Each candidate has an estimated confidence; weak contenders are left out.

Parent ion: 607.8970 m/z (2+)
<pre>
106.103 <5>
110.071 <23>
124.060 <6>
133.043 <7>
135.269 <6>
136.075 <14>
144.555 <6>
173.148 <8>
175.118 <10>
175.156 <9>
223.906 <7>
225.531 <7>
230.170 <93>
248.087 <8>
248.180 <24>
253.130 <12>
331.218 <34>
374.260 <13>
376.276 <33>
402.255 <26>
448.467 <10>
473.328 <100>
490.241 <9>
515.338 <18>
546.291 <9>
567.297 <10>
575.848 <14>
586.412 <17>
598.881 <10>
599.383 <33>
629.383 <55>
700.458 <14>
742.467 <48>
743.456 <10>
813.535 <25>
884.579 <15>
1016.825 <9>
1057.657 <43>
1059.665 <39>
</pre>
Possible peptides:
1. [TMT6plex]-TALNLPK[TMT6plex]: 99%
Mods: a TMT 6/10/11-plex tag on the N-terminus and a TMT 6/10/11-plex tag on K7
Precursor error: -0.5 ppm
Matched intensity: 62%
Bonds covered: 6 of 6
Organism: Felis catus
Precursor neutral mass: 1213.779 Da
Fragment matches: y1 (376.276) | y2 (473.328) | y3 (586.412) | y4 (700.458) | y5 (813.535) | y6 (884.579) | b1 (331.218) | b2 (402.255) | b3 (515.338) | b4 (629.383) | b5 (742.467) | a2 (374.260) | prec-NH3²⁺ (599.383) | intact tag (230.170)

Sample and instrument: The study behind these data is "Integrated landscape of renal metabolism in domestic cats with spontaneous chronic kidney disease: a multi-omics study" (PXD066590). The sample was obtained from Felis catus. Experimental condition: material: kidney cortex. Proteins were digested with trypsin. Instrument = Orbitrap Fusion Lumos.